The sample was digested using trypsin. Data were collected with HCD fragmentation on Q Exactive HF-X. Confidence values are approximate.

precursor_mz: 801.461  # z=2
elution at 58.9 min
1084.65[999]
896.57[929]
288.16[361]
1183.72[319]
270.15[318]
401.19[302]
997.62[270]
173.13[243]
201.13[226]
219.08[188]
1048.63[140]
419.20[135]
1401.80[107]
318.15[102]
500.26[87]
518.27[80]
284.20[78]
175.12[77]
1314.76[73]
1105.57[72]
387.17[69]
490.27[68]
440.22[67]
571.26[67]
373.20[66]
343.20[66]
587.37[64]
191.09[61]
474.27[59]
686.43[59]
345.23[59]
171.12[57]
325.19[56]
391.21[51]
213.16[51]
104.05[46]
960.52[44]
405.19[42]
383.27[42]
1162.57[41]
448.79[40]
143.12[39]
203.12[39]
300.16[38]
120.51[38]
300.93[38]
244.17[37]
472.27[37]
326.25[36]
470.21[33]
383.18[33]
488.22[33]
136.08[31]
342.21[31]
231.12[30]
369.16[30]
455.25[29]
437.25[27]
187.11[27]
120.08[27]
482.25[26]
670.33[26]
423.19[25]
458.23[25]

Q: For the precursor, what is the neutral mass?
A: 1600.907 Da, i.e. (m/z − 1.00728) × 2.

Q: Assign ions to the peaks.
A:
* 104.05 = M immonium
* 143.12 = internal AV-CO
* 171.12 = internal AV
* 173.13 = a2
* 175.12 = y1
* 187.11 = internal VS
* 191.09 = internal SM-CO
* 201.13 = b2
* 203.12 = internal MV-CO
* 213.16 = internal IV
* 219.08 = internal SM
* 231.12 = internal MV
* 270.15 = b3-H2O
* 288.16 = b3
* 300.16 = internal EAV
* 318.15 = internal SMV
* 326.25 = internal IVL
* 342.21 = internal VLE
* 345.23 = y3
* 391.21 = a4
* 401.19 = b4-H2O
* 405.19 = internal SMVS
* 419.20 = b4
* 448.79 = y8++
* 474.27 = y4
* 490.27 = a5
* 500.26 = b5-H2O
* 518.27 = b5
* 686.43 = y6
* 896.57 = y8
* 997.62 = y9
* 1084.65 = y10
* 1183.72 = y11
* 1314.76 = y12
* 1401.80 = y13

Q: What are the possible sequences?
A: SLSMVSTPIVLEAVR
Confidence: 99%